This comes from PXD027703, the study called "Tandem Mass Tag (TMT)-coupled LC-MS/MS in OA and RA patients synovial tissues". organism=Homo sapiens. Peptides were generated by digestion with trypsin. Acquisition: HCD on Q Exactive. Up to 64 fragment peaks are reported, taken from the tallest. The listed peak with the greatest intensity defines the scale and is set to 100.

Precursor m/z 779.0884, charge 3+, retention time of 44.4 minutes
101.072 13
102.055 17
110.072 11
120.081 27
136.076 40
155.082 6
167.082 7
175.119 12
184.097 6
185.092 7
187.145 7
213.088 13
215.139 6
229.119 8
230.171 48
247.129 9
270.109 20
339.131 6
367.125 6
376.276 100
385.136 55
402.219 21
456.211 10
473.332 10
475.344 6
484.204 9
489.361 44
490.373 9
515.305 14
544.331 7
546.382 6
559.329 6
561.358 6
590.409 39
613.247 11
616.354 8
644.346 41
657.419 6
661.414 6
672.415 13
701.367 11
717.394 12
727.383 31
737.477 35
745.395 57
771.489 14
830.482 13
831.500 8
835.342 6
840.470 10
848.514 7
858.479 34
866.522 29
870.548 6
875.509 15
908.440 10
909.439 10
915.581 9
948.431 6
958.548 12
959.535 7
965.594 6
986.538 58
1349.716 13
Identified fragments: 376.276 y1; 489.361 y2; 590.409 y3; 737.477 y4; 866.522 y5; 965.594 y6; 1349.716 y10; 402.219 b2; 515.305 b3; 644.346 b4; 745.395 b5; 858.479 b6; 986.538 b7; 848.514 y5-H2O; 727.383 b5-H2O; 840.470 b6-H2O; 616.354 a4; 830.482 a6; 958.548 a7; 155.082 int. PG; 187.145 int. TL-CO; 215.139 int. TL; 229.119 int. DL; 270.109 int. PGD; 385.136 int. PGDD; 484.204 int. PGDDV; 613.247 int. PGDDVE; 101.072 imm(Q); 102.055 imm(E); 120.081 imm(F); 230.171 intact tag
Rank 1: [TMT6plex]-GDLETLQPGDDVEFTIK[TMT6plex]
Confidence: almost certain, 99%
PTMs: a TMT 6/10/11-plex tag on the N-terminus and a TMT 6/10/11-plex tag on K17
Formula: C98[13C]8H169N21[15N]2O35
Intensity explained: 71%
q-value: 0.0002
From protein: Cold shock domain-containing protein E1 (CSDE1, O75534)
Protein positions: 218-234
Measured neutral mass: 2334.243 Da
Residues the ladder does not order: G1-D2, P8-D11